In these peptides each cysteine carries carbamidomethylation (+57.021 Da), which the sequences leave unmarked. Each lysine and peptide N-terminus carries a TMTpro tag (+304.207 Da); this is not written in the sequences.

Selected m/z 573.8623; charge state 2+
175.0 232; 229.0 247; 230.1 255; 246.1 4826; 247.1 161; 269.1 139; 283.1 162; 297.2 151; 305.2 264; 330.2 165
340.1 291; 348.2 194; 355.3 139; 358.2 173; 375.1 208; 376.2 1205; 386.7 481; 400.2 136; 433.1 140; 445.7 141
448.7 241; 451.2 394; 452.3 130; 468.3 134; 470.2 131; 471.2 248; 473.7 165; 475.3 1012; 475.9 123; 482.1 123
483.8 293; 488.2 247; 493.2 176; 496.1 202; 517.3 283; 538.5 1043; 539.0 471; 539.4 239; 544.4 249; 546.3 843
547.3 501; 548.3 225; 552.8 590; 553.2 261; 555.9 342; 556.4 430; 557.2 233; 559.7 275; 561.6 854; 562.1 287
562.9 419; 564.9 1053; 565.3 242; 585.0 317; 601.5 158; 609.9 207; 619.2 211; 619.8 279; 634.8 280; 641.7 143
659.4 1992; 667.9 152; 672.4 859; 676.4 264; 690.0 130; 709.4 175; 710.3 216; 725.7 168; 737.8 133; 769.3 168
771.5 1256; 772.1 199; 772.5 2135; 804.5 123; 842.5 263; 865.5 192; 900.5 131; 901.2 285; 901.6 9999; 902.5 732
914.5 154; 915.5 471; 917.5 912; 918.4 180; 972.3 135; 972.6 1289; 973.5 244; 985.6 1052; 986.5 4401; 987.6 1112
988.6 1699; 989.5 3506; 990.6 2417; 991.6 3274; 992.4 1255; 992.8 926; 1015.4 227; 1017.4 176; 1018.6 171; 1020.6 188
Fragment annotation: 175.0 -> y1; 246.1 -> y2; 375.1 -> y3; 488.2 -> y4; 672.4 -> y6; 771.5 -> y7; 376.2 -> b1; 475.3 -> b2; 546.3 -> b3; 659.4 -> b4; 772.5 -> b5; 901.6 -> b6; 972.6 -> b7; 229.0 -> y2-17; 471.2 -> y4-17; 564.9 -> precursor-18^2; 902.5 -> b6 M+1; 973.5 -> b7 M+1
ID: AVALIEAR
Assignment confidence: 99%
Molecular formula: C45[13C]7H92N12[15N]2O14
Bond coverage: 7 of 7
From protein: Serine/threonine-protein kinase AfsK (KY5_3525c, A0A291QAN7)
Organism: Streptomyces formicae
Observed mass: 1145.710 Da

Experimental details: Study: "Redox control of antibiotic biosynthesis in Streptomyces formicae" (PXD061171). Sample species: Streptomyces formicae. Conditions of this sample: material: whole-cell biomass; medium: SFM agar; time: 5 days growth. Digestion of the proteins employed trypsin. Run on Orbitrap Eclipse, fragmented with CID. Fragments were measured at unit resolution, so match them within 0.5 m/z.